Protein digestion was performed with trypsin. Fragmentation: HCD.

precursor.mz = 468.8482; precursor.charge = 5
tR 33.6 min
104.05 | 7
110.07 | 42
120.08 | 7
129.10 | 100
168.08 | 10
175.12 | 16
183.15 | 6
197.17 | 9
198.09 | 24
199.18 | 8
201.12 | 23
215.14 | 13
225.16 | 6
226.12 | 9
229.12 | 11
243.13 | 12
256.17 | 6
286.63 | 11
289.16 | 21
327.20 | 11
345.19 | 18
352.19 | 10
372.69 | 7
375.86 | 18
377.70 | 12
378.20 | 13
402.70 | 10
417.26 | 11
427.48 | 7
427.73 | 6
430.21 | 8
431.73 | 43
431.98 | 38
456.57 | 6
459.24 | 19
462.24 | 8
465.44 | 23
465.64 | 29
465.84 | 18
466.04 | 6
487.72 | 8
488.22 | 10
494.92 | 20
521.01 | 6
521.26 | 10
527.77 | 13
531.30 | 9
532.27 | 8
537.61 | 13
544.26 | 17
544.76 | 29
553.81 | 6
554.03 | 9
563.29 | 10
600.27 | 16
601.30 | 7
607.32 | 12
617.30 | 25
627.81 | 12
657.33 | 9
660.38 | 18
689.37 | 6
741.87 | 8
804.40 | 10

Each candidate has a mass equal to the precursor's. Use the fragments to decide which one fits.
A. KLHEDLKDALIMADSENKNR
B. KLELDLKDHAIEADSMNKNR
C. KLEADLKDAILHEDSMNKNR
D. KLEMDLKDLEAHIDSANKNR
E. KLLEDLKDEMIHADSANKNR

D - KLEMDLKDLEAHIDSANKNR. b and y ions that find a matching peak: 4 for A, 5 for B, 5 for C, 20 for D and 10 for E.

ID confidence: 99%
Peak identities: 175.12 y1, 289.16 y2, 417.26 y3, 531.30 y4, 689.37 y6, 345.19 y6++, 804.40 y7, 402.70 y7++, 459.24 y8++, 527.77 y9++, 352.19 y9+++, 563.29 y10++, 375.86 y10+++, 627.81 y11++, 456.57 y12+++, 741.87 y13++, 494.92 y13+++, 537.61 y14+++, 657.33 y17+++, 617.30 b5, 225.16 b2-NH3, 600.27 b5-NH3, 465.44 parent-NH3^5, 104.05 immonium M, 110.07 immonium H, 465.64 parent-NH3^5 M+1, 465.84 parent-NH3^5 M+2, 466.04 parent-NH3^5 M+3